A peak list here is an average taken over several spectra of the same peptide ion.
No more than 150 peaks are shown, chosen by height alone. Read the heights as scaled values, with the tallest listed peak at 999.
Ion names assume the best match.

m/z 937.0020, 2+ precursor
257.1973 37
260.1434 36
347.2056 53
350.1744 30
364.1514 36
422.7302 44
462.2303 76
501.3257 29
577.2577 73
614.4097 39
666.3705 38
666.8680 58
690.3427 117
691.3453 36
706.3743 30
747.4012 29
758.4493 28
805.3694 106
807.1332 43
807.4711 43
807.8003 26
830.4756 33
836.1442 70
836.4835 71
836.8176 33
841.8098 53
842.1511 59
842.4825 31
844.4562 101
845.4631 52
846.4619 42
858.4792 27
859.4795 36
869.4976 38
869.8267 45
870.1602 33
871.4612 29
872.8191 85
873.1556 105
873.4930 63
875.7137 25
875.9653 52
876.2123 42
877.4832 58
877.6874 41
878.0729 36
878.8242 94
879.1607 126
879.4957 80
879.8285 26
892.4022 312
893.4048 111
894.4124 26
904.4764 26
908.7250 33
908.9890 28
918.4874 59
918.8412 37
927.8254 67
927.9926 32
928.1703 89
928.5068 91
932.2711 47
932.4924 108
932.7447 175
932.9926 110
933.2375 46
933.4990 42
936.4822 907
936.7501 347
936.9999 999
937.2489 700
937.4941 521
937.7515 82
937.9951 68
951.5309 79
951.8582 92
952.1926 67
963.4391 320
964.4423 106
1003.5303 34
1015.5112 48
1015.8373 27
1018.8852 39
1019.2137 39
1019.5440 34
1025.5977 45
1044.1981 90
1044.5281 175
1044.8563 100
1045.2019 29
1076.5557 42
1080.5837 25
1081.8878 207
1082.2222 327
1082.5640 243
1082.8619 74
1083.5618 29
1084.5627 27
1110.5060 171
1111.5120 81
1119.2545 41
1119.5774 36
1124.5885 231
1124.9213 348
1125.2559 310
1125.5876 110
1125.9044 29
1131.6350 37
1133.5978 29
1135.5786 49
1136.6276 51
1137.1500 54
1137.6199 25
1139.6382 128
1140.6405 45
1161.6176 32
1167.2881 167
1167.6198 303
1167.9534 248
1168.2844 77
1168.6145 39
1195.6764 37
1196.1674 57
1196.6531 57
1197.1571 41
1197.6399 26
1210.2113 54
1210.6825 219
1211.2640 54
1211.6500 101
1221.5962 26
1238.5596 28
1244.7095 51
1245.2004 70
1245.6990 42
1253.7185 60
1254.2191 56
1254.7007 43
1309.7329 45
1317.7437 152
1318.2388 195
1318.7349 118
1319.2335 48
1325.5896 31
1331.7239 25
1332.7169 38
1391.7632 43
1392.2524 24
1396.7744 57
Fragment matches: 936.9999 prec++, 937.4941 prec++ isotope, 1210.6825 y(12), 1139.6382 y(11), 937.9951 prec++ 2nd isotope, 1396.7744 y(14), 1025.5977 y(9), 1140.6405 y(11) isotope, 1309.7329 y(13), 364.1514 b(3), 927.9926 prec-H2O++
Suggested sequence: YAELSVAGGPFATLLAHR [very likely, 90%]
Modifications: none | Calculated monoisotopic mass: 1871.9894 Da | Bond coverage: 6 of 17 | From protein: Glutathione/L-cysteine transport system ATP-binding/permease protein CydD (cydD, P29018) | Location: 567-584 | Organism: Escherichia coli

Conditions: The specimen is from Escherichia coli. Fragmentation method: HCD.